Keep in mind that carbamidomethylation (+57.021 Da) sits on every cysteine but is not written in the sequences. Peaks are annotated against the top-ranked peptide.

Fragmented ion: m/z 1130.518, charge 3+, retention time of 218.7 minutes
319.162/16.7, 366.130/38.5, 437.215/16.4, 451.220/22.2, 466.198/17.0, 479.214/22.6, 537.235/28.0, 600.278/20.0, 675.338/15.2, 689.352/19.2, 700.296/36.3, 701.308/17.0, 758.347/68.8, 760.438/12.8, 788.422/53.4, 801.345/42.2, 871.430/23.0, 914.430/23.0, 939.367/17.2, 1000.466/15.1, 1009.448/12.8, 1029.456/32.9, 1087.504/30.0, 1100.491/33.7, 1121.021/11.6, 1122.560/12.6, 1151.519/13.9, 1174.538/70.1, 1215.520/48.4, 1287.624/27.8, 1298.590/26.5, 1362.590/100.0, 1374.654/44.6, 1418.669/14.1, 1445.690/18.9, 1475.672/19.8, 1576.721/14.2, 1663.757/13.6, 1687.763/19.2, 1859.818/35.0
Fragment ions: 319.16: y3 | 466.20: y4 | 537.24: y5 | 700.30: y6 | 801.35: y7 | 914.43: y8 | 1029.46: y9 | 1100.49: y10 | 1215.52: y11 | 1362.59: y12 | 1475.67: y13 | 1576.72: y14 | 1663.76: y15 | 366.13: b3 | 479.21: b4 | 689.35: b6 | 788.42: b7 | 1151.52: y11-CH4SO | 1298.59: y12-CH4SO | 451.22: a4
Peptide call: YSDLPLVSTDYAGTNESTIFDADLTYAM[Oxidation]GDK - firm
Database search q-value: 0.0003
Observed mass: 3388.532 Da

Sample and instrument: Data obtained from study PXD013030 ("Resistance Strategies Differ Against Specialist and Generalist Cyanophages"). Experimental condition: organism: Synechococcus; treatment: cyanophage infection. Proteins were cut into peptides with trypsin. For these measurements the instrument was Q Exactive and fragmentation was done by HCD.